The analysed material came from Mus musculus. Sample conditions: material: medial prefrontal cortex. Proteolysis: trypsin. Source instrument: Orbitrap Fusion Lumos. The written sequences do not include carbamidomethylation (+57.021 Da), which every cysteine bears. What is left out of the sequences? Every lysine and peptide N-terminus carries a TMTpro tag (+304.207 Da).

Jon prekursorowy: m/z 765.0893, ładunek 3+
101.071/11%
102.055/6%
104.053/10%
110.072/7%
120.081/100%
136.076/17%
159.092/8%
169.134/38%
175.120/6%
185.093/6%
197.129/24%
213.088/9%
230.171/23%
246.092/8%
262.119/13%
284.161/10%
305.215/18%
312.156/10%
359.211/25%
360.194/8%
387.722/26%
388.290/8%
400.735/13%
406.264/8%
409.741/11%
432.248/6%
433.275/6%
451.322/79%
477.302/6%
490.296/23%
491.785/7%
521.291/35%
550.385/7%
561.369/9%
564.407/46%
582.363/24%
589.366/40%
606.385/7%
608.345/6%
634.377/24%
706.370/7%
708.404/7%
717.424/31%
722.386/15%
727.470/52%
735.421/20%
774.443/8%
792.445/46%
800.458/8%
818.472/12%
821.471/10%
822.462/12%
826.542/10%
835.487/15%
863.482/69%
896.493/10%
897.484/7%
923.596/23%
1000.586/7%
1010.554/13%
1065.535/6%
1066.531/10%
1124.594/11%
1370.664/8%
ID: TDLTGAFNMDPVYLK
Estimated probability: 99%
Molecular formula: C92[13C]14H167N19[15N]4O30S | Monoisotopic mass: 2292.2321 Da | Error: +6.1 ppm | Intensity explained: 62% | Bond coverage: 13 of 14 | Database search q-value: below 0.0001 | From protein: Aromatic-L-amino-acid decarboxylase (Ddc, O88533) | Measured neutral mass: 2292.246 Da | Residues the ladder does not order: M9-D10
Labelled peaks: 451.322 -> y1+ | 564.407 -> y2+ | 727.470 -> y3+ | 826.542 -> y4+ | 923.596 -> y5+ | 406.264 -> b1+ | 521.291 -> b2+ | 634.377 -> b3+ | 735.421 -> b4+ | 792.445 -> b5+ | 863.482 -> b6+ | 1010.554 -> b7+ | 1124.594 -> b8+ | 1370.664 -> b10+ | 606.385 -> a3+ | 835.487 -> a6+ | 169.134 -> PV-CO internal | 185.093 -> DP-CO internal | 197.129 -> PV internal | 213.088 -> DP internal | 246.092 -> NM internal | 262.119 -> FN internal | 312.156 -> DPV internal | 360.194 -> PVY internal | 104.053 -> M immonium | 120.081 -> F immonium | 136.076 -> Y immonium | 305.215 -> tag ion